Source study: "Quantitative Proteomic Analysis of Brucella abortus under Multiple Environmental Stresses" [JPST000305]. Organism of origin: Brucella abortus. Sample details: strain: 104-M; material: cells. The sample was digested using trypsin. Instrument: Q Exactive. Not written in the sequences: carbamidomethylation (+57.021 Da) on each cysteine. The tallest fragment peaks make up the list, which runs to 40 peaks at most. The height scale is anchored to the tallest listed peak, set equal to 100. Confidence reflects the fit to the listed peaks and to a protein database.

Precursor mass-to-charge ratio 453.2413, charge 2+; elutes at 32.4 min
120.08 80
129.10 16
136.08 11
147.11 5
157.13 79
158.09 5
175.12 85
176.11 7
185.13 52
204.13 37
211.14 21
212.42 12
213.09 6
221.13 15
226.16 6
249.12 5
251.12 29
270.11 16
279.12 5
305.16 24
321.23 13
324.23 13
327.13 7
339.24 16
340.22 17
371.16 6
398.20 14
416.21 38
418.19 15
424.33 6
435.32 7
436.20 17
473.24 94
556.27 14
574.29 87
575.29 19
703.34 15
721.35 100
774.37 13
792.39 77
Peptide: IAFTGPDGK
ID confidence: 0.99
Other contenders: none close
Mods: none
Calculated monoisotopic mass: 904.4654 Da
Precursor error: +2.9 ppm
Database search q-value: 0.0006
Source protein: Thiol:disulfide interchange protein, hypothetical (BruAb1_1956, Q57AS4)
Protein positions: 100-108
Protein's organism: Brucella abortus
Observed mass: 904.468 Da
Order not shown by the fragments: P6-D7
Fragment matches:
120.08 80 imm(F)
129.10 16 y1-H2O
136.08 11 n/a
147.11 5 y1
157.13 79 a2
158.09 5 n/a
175.12 85 n/a
176.11 7 n/a
185.13 52 b2
204.13 37 y2
211.14 21 n/a
212.42 12 n/a
213.09 6 internal-PD
221.13 15 internal-FT-CO
226.16 6 n/a
249.12 5 internal-FT
251.12 29 n/a
270.11 16 internal-GPD
279.12 5 n/a
305.16 24 n/a
321.23 13 n/a
324.23 13 n/a
327.13 7 internal-GPDG
339.24 16 n/a
340.22 17 n/a
371.16 6 internal-TGPD
398.20 14 y4-H2O
416.21 38 y4
418.19 15 n/a
424.33 6 n/a
435.32 7 n/a
436.20 17 n/a
473.24 94 y5
556.27 14 y6-H2O
574.29 87 y6
575.29 19 n/a
703.34 15 y7-H2O
721.35 100 y7
774.37 13 y8-H2O
792.39 77 y8